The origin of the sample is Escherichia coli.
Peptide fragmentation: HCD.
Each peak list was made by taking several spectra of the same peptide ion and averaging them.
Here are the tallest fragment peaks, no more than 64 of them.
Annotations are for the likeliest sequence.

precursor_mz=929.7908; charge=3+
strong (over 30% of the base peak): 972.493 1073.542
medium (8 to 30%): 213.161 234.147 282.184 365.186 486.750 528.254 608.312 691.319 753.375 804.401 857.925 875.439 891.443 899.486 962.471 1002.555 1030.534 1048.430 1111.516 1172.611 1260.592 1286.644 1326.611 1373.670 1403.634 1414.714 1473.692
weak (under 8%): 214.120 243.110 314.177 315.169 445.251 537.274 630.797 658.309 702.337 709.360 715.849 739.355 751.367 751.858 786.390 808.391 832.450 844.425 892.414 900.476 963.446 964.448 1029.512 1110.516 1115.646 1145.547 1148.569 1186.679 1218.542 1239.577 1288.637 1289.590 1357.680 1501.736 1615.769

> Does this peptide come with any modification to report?
No, none.

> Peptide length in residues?
Residue count: 25.

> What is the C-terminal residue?
Lysine (K).

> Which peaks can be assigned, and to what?
- y2 +SK, 234.147
- y3 +M, 365.186
- y4 +Y, 528.254
- y5 +Y, 691.319
- y6 +I, 804.401
- y7 +A, 875.439
- y8 +P, 972.493
- y8 2+, 486.750
- y9 +T, 1073.542
- y9 2+, 537.274
- y10 +V, 1172.611
- y11 +N, 1286.644
- y12 +A, 1357.680
- y13 +G, 1414.714
- b2 +VL, 213.161
- b6, 658.309
- b8 +KL, 899.486
- b9 +M, 1030.534
- b11 +DD, 1260.592
- b11 2+, 630.797
- b12 +L, 1373.670
- b13 2+ +G, 715.849
- b14 +A, 1501.736
- b14 2+, 751.367
- b15 +N, 1615.769
- b15 2+, 808.391
- b16 2+ +V, 857.925
- b3-H2O, 282.184
- internal-NV, 214.120
- internal-GAN, 243.110
- internal-NVT, 315.169
- internal-PAIY, 445.251
- internal-PAIYY, 608.312
- internal-PAIYYM, 739.355
- b14 2+ isotope, 751.858
- b8 isotope, 900.476

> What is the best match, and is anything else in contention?
VLSDNEKLMDDLGANVTPAIYYMSK
Conf.: secure, 99%
Alternative assignments: -

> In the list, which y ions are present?
y2, y3, y4, y5, y6, y7, y8, y9, y10, y11, y12 and y13.

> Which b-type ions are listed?
b2, b6, b8, b9, b11, b12, b13, b14, b15 and b16.